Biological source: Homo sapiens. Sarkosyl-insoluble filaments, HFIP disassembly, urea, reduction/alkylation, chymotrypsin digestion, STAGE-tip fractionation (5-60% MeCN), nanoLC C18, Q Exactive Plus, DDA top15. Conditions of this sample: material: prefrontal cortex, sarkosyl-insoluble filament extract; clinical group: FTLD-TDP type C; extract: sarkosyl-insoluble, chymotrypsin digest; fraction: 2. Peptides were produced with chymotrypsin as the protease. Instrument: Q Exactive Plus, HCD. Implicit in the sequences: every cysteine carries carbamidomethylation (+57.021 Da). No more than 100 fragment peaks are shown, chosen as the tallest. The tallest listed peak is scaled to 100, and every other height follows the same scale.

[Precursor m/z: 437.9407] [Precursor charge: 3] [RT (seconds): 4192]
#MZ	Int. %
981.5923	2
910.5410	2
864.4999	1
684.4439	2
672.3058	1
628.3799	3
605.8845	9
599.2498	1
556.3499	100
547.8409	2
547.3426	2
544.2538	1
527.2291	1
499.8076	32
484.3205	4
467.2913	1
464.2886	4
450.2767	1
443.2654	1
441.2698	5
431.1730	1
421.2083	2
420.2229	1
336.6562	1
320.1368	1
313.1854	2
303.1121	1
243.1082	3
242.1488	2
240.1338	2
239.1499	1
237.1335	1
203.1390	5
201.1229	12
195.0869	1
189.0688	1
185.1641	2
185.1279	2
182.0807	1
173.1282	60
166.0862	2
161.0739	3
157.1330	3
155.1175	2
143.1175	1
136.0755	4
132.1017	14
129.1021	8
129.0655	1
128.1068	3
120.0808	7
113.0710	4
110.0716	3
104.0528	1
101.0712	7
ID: TVIASRSLPRVL (confident, 99%)
Modified residues: none | Theoretical neutral mass: 1310.8034 Da | Error: -2.4 ppm | Source protein: Peroxisomal 2,4-dienoyl-CoA reductase [(3E)-enoyl-CoA-producing] (DECR2, Q9NUI1) | Taxon: Homo sapiens | Stretches of unproven order: S5-R6, S7-L8, P9-V11
Fragment annotation: 132.1017 = y1, 157.1330 = internal-IA-CO, 173.1282 = a2, 185.1279 = internal-IA, 201.1229 = b2, 464.2886 = y8 2+, 484.3205 = y4, 499.8076 = y9 2+, 547.3426 = y10-H2O 2+, 547.8409 = y10-NH3 2+, 556.3499 = y10 2+, 605.8845 = y11 2+, 628.3799 = b6, 684.4439 = y6, 910.5410 = y8-NH3